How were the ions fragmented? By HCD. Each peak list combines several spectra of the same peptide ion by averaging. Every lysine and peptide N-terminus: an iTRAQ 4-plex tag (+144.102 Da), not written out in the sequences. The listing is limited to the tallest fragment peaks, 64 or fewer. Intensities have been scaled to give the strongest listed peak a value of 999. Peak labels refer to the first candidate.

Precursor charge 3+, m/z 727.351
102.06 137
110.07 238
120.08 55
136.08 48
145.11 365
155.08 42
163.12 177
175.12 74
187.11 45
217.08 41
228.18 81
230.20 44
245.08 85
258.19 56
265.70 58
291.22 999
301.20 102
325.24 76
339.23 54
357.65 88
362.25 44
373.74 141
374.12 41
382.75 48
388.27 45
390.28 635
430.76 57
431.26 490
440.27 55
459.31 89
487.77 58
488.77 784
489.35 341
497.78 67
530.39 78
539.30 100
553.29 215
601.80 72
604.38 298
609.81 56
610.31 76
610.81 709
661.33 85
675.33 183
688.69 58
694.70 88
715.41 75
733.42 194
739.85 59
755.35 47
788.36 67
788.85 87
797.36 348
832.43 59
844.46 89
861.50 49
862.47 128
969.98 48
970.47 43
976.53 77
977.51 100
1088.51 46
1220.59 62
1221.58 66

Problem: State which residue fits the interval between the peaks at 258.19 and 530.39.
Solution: Taking the difference yields 272.20, in agreement with lysine (K) with an iTRAQ 4-plex tag, residue mass 272.20.

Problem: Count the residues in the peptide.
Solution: It has 14 residues.

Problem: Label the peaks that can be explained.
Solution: 291.22 [y1 +K], 390.28 [y2 +V], 489.35 [y3 +V], 604.38 [y4 +D], 733.42 [y5 +E], 862.47 [y6 +E], 258.19 [b1 +L], 530.39 [b2 +K], 265.70 [b2(2+)], 339.23 [b3(2+) +F], 844.46 [b4 +S[Phospho]], 788.85 [b10(2+)], 715.41 [y5-H2O], 1088.51 [y8-H2O], 373.74 [b4-H3PO4(2+)], 861.50 [b5-H3PO4], 431.26 [b5-H3PO4(2+)], 976.53 [b6-H3PO4], 488.77 [b6-H3PO4(2+)], 553.29 [b7-H3PO4(2+)], 1220.59 [b8-H3PO4], 610.81 [b8-H3PO4(2+)], 675.33 [b9-H3PO4(2+)], 739.85 [b10-H3PO4(2+)], 797.36 [b11-H3PO4(2+)], 230.20 [a1], 694.70 [p-H3PO4(3+)], 217.08 [int(DE-CO)], 245.08 [int(DE)], 374.12 [int(EDE)], 102.06 [E immonium], 120.08 [F immonium], 145.11 [whole tag], 1221.58 [b8-H3PO4 isotope]

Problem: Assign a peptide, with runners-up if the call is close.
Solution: LKFS[Phospho]DDEDEEDVVK
Confidence: 0.99
Lower-ranked matches: none close

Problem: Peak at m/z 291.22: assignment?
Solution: The signal at m/z 291.22 is annotated y1: the last residue (K), charge 1+.

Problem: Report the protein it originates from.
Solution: Protein PRRC2B (Prrc2b, Q7TPM1), residues 384 to 397.